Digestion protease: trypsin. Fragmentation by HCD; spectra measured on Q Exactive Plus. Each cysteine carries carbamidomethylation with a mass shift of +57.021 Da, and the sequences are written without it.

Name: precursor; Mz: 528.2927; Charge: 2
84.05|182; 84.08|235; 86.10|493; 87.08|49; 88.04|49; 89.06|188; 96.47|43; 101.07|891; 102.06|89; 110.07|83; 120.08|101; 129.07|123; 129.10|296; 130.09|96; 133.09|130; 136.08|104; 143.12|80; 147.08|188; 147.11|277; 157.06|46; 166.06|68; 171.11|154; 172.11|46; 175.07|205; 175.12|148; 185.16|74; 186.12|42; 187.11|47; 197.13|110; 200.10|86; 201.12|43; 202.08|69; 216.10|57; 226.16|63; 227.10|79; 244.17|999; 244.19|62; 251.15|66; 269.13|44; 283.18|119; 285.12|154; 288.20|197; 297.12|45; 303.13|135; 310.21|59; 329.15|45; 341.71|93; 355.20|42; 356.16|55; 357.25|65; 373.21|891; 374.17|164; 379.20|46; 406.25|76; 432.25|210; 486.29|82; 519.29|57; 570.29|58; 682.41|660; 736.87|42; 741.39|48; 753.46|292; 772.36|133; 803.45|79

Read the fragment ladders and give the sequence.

In neutral form, the 2+ precursor at m/z 528.2927 has a mass of 1054.571 Da.

y ladder (C-terminus first), start = water + proton (19.018):
y1 147.11: +128.09 = K
y3 373.21: +226.10 = perhaps E + P (order unknown)
y4 486.29: +113.08 = L/I
y6 682.41: +196.12 = perhaps P + V (order unknown)
y7 753.46: +71.05 = A
Delta (MH+ - last y): 302.12 = residues left unassigned

b ladder as read from the N-terminus, with a proton (1.007) as the base:
b2 175.07: +174.06 = tentatively S + S
b3 303.13: +128.06 = Q
b4 374.17: +71.04 = A
b6 570.29: +196.12 = perhaps P + V (order unknown)

So far the sequence reads <174.06>QA<196.12>L<226.10>K, with masses in place of the unread parts. L is written for L/I.

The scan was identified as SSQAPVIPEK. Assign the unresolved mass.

The gap of 174.06 is SS, calculated 174.064.
The gap of 196.12 is PV, calculated 196.121.
The gap of 226.10 is PE, calculated 226.095.
The peptide's calculated mass is 1054.566 Da.

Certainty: 98%
Peak assignments: 84.05 (E-H2O immonium); 84.08 (K-NH3 immonium); 86.10 (L/I immonium); 101.07 (Q immonium); 102.06 (E immonium); 129.10 (y1-H2O); 130.09 (y1-NH3); 147.08 (a2); 147.11 (y1); 157.06 (b2-H2O); 172.11 (internal-QA-CO); 175.07 (b2); 197.13 (internal-PV); 200.10 (internal-QA); 216.10 (internal-SQ); 227.10 (internal-PE); 285.12 (b3-H2O); 303.13 (b3); 310.21 (internal-PVI); 341.71 (y6++); 355.20 (y3-H2O); 356.16 (b4-H2O); 373.21 (y3); 374.17 (b4); 432.25 (y8-H2O++); 486.29 (y4); 519.29 (precursor-H2O++); 570.29 (b6); 682.41 (y6); 753.46 (y7)